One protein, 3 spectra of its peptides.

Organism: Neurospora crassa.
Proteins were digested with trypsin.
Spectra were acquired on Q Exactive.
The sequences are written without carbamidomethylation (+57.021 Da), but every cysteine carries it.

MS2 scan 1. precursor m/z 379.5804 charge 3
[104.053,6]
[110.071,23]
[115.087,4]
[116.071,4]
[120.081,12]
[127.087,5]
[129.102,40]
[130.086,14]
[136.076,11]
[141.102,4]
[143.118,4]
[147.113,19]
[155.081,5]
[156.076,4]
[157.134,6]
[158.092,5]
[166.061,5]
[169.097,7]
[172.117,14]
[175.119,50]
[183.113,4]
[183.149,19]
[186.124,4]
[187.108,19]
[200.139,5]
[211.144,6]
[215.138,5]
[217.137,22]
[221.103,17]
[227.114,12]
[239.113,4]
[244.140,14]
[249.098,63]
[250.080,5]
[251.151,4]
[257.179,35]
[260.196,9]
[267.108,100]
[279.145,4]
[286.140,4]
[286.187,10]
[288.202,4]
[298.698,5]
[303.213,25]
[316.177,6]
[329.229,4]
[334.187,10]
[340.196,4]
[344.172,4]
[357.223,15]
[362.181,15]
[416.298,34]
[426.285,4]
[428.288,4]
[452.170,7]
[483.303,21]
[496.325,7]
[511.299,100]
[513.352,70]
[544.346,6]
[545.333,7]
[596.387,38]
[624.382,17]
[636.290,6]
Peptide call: SRLPGLPIKR - almost certain, 99%
Annotated peaks:
  127.087 internal PG-CO
  155.081 internal PG
  158.092 y1-NH3
  175.119 y1
  183.149 internal LP-CO
  200.139 y3-NH3^2+
  211.144 internal LP
  227.114 b2-NH3
  244.140 b2
  257.179 y4^2+
  286.187 y2-NH3
  303.213 y2
  329.229 a3
  340.196 b3-NH3
  357.223 b3
  416.298 y3
  483.303 a5
  496.325 y4-NH3
  511.299 b5
  513.352 y4
  596.387 a6
  624.382 b6

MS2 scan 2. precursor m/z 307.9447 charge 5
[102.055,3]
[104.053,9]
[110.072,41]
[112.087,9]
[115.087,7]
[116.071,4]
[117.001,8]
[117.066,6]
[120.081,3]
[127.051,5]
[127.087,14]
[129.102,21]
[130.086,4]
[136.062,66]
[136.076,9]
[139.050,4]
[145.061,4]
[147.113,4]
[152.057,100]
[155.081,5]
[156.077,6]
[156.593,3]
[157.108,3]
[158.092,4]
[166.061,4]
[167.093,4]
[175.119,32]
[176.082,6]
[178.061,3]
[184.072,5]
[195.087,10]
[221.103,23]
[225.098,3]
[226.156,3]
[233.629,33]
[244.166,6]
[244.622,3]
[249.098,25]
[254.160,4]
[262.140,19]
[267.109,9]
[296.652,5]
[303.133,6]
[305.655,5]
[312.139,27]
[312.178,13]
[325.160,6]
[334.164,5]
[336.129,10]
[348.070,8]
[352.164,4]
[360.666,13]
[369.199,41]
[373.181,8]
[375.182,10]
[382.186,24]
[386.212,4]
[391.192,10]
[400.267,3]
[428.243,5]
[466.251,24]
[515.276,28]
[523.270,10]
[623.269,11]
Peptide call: EHSMRPMGSGPGHR - almost certain, 99%
Annotated peaks:
  102.055 a1
  104.053 Imm-M
  110.072 Imm-H
  112.087 Imm-R-NH3
  117.066 internal GS-CO
  127.051 internal GS-H2O
  127.087 internal GP-CO
  145.061 internal GS
  155.081 internal GP
  156.593 y2^2+
  157.108 y1-H2O
  158.092 y1-NH3
  167.093 internal GH-CO
  175.119 y1
  195.087 internal GH
  225.098 internal HS
  233.629 y4^2+
  249.098 b2-H2O
  254.160 internal RP
  262.140 y5^2+
  267.109 b2
  296.652 y6-H2O^2+
  305.655 y6^2+
  312.139 b5-H2O^2+
  312.178 y2
  325.160 y7-H2O^2+
  334.164 y7^2+
  336.129 b3-H2O
  360.666 b6-H2O^2+
  369.199 y3
  375.182 internal SMR
  466.251 y4
  523.270 y5
  623.269 b5-H2O

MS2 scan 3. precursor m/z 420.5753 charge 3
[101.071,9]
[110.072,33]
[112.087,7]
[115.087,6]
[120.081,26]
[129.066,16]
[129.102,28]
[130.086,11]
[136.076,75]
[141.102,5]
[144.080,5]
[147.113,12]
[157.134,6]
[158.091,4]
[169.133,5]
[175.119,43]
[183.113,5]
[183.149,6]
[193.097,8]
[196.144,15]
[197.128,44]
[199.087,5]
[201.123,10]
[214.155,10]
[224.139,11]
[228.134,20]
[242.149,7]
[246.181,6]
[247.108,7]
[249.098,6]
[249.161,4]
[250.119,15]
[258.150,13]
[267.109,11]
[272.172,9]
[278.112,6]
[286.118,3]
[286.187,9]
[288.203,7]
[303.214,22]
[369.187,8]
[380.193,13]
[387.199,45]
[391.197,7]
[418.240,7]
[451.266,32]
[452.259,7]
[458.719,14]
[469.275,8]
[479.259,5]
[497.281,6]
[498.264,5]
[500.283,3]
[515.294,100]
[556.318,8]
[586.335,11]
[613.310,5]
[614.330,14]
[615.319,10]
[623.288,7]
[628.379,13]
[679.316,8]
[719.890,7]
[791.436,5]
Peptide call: QIINYLPDRK - almost certain, 99%
Annotated peaks:
  101.071 a1
  112.087 Imm-R-NH3
  129.102 y1-H2O
  130.086 y1-NH3
  136.076 Imm-Y
  147.113 y1
  214.155 a2
  224.139 b2-H2O
  228.134 internal IN
  242.149 b2
  250.119 internal NY-CO
  258.150 y4^2+
  278.112 internal NY
  286.187 y2-NH3
  303.214 y2
  369.187 internal PDR
  391.197 internal INY
  418.240 y3
  451.266 b4-H2O
  469.275 b4
  497.281 y4-H2O
  498.264 y4-NH3
  515.294 y4
  614.330 b5-H2O
  615.319 b5-NH3
  628.379 y5
  791.436 y6

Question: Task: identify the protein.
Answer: ATP-dependent RNA helicase cyt-19, mitochondrial (cyt-19, Q1K8F7).

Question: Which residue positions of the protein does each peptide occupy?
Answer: QIINYLPDRK (257-266), SRLPGLPIKR (469-478), EHSMRPMGSGPGHR (575-588).

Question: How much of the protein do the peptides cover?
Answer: 34 of 626 residues; coverage 5%.